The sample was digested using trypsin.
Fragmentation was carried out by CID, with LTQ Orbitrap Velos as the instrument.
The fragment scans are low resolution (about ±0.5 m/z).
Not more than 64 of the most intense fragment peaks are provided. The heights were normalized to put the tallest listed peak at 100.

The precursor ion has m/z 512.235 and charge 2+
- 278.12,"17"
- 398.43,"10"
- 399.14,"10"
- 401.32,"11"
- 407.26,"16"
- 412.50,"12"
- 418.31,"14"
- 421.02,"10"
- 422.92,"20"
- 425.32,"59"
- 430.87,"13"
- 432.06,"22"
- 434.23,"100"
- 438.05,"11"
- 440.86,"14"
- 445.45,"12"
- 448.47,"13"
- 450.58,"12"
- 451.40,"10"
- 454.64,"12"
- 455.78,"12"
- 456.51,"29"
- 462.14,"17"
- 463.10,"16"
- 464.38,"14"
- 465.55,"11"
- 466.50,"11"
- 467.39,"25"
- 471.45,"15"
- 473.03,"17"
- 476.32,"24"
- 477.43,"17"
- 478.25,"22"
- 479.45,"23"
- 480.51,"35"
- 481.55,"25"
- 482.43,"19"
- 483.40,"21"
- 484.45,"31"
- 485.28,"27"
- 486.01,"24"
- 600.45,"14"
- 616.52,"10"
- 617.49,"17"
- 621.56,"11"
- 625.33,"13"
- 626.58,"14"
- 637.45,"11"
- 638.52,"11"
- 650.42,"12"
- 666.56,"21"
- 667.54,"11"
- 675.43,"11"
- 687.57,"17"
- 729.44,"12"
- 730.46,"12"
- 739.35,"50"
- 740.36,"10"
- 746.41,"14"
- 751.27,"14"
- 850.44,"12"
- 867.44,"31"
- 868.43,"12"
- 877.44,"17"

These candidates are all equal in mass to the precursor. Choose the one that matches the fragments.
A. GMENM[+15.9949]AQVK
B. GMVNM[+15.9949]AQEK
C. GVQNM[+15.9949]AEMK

Choice C, GVQNM[+15.9949]AEMK.

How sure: 0.99
Peak identities: y(2) (278.12) | b(4) (399.14) | y(3) (407.26) | y(7)-H2O^2 (425.32) | y(7)^2 (434.23) | y(4) (478.25) | y(5) (625.33) | y(6) (739.35) | y(6) 13C (740.36) | b(7) (746.41) | y(7) (867.44) | y(7) 13C (868.43) | b(8) (877.44)